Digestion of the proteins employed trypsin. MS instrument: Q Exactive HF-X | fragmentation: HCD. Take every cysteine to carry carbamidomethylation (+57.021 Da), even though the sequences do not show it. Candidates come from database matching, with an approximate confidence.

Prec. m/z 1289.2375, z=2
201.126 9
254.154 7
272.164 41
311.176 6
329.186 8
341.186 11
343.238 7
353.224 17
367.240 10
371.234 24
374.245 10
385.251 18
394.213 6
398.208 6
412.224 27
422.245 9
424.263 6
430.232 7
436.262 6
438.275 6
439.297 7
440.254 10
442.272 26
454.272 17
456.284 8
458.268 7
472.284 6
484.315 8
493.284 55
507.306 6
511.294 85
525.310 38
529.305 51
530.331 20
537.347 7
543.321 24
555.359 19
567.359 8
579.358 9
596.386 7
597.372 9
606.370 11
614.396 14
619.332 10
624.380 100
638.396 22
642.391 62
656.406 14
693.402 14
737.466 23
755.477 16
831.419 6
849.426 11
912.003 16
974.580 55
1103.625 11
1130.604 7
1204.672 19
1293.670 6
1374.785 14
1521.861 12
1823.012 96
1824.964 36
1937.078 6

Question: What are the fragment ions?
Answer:
* 374.245 = y3 +NLK
* 693.402 = y6 +YGV
* 974.580 = y9 +PAL
* 1103.625 = y10 +E
* 1204.672 = y11 +T
* 1374.785 = y13 +GI
* 1521.861 = y14 +F
* 1823.012 = y17 +PGF
* 912.003 = y17++
* 201.126 = b2 +SI
* 272.164 = b3 +A
* 371.234 = b4 +V
* 458.268 = b5 +S
* 529.305 = b6 +A
* 642.391 = b7 +L
* 755.477 = b8 +I
* 456.284 = y4-NH3
* 254.154 = b3-H2O
* 353.224 = b4-H2O
* 440.254 = b5-H2O
* 511.294 = b6-H2O
* 624.380 = b7-H2O
* 737.466 = b8-H2O
* 343.238 = a4
* 614.396 = a7
* 329.186 = int AVSA
* 385.251 = int SALI
* 619.332 = int PGFFGI

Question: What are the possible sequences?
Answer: SIAVSALIPGFFGITEPALYGVNLK
Est. probability: 99%

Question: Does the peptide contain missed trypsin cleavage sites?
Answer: Missed sites: 0.

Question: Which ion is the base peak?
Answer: m/z 624.380 corresponds to b7-H2O, i.e. the first 7 residues (SIAVSAL), charge 1+ after loss of water.

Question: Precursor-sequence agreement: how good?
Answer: The m/z calculates to 1289.2200, so the error is +13.6 ppm.

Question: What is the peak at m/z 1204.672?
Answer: The peak at m/z 1204.672 is the ion y11, which here means the last 11 residues (TEPALYGVNLK), charge 1+.